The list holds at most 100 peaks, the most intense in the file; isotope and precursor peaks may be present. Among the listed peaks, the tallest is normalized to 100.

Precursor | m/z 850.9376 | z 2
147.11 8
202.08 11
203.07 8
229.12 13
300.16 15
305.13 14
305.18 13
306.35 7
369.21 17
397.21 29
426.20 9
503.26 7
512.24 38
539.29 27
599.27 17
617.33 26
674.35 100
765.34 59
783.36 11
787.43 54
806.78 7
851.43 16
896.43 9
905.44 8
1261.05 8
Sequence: (-17.03)-QTALDSTTILGPSQSAK (prob. 99%)
PTMs: cyclisation to pyroglutamate on the N-terminus; Molecular formula: C72H121N19O28; Theoretical neutral mass: 1699.8628 Da; Error: -1.3 ppm; Intensity explained: 67%; Cleavages seen: 8 of 16; Protein match: CUE domain-containing protein (SMACR_05896, A0A8S8ZTY3); Location: 67-83; Order not fixed by the main ion series: Q1-L4, T7-I9, P12-Q14, S15-A16
Marked peaks: 147.11: y1+; 203.07: internal-DS; 229.12: internal-LD; 300.16: internal-ALD; 305.18: y3+; 369.21: a4+; 397.21: b4+; 512.24: b5+; 599.27: b6+; 617.33: y6+; 674.35: y7+; 783.36: b8-H2O+; 787.43: y8+; 896.43: b9-H2O+

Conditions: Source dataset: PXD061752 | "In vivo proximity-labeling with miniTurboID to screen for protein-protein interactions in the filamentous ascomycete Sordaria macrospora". Sample source (organism): Sordaria macrospora. Proximity labeling (BioID) with a smaller miniTurboID biotin ligase was tested in the filamentous fungus Sordaria macrospora, using the STRIPAK interactor SCI1 as bait. Strains expressing SCI1-TurboID, SCI1-miniTurboID (complementing a sci1 deletion) or free TurboID (control) were grown in three biological replicates, and biotinylated proteins were enriched and identified by label-free LC-MS. Sample details: material: mycelium, biotin affinity-enriched proteins; medium: Biomalt maize medium. Enzymatic digestion was performed using trypsin. Measured on Q Exactive HF. Multiply charged fragments may be listed at their singly charged m/z, since the data were charge-deconvoluted.